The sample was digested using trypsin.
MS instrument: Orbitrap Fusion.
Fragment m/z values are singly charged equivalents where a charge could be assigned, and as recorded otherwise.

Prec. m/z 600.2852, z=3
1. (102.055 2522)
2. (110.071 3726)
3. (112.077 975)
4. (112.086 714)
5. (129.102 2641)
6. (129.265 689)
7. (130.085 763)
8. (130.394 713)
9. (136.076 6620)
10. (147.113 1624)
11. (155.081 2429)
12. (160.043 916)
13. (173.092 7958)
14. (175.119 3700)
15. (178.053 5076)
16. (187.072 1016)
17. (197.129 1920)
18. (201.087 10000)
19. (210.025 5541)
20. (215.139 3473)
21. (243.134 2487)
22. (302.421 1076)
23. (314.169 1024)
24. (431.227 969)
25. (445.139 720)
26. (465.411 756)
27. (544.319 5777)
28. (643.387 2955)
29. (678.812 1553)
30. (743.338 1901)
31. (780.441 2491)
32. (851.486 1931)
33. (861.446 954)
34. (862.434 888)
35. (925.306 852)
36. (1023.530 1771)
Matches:
#1 AEIEGEM[+15.9949]GDAHVGLQAR (very high)
Modified residues: oxidation on M7
Calculated monoisotopic mass: 1797.8316 Da
Mass error: +1.2 ppm
Cleavages seen: 9 of 16
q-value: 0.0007
Order not fixed by the main ion series: A1-E2, G5-M7, G8-D9, G13-A16
Fragment assignments: b2 = 201.087; a2 = 173.092; y5 = 544.319; imm(H) = 110.071; y1 = 175.119; int. EI-CO = 215.139; y6 = 643.387; imm(E) = 102.055; y7 = 780.441; int. EI = 243.134; y8 = 851.486; y14(2+) = 743.338; y10 = 1023.530; y13(2+) = 678.812; b3 = 314.169; int. EG = 187.072; imm(R-NH3) = 112.086